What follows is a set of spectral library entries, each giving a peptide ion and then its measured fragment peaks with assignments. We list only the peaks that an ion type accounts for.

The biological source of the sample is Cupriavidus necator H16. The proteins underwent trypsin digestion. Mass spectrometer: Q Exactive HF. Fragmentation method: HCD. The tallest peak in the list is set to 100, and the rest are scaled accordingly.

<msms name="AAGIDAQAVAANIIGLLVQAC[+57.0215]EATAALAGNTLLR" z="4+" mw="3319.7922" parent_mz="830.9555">
<mass_to_charge>228.134 257.124 284.197 285.191 288.203 299.172 313.187 341.218 361.118 370.208 383.265 386.167 401.288 428.214 432.154 499.250 502.336 616.378 627.309 673.399 698.346 744.436 797.415 821.417 857.520 868.453 928.557 939.490 999.594 1025.537 1036.510 1053.532 1100.644 1149.595 1166.617 1171.681 1279.708 1300.720 1336.722 1449.806 1460.755 1531.790 1659.849</mass_to_charge>
<ab>6 5 12 6 9 6 7 4 8 3 5 3 5 4 3 3 5 11 9 100 11 75 24 5 45 12 40 10 22 4 3 36 22 3 33 11 5 8 18 5 12 12 7</ab>
<assignment>"internal-NI" "internal-AAN" "internal-IIG" "a4" "y2" "internal-QAV" "b4" "internal-NII" "internal-AC[+57.0215]E" "internal-AQAV" "internal-GLLV" "internal-DAQA" "y3" "b5" "internal-AC[+57.0215]EA" "b6" "y4" "y5" "b7" "y6" "b8" "y7" "b9" "y16-H2O^2+" "y8" "b10" "y9" "b11" "y10" "a12" "b12-NH3" "b12" "y11" "b13-NH3" "b13" "y12" "b14" "y13" "b15" "b16" "y14" "y15" "y16"</assignment>
</msms>
Match confidence: firm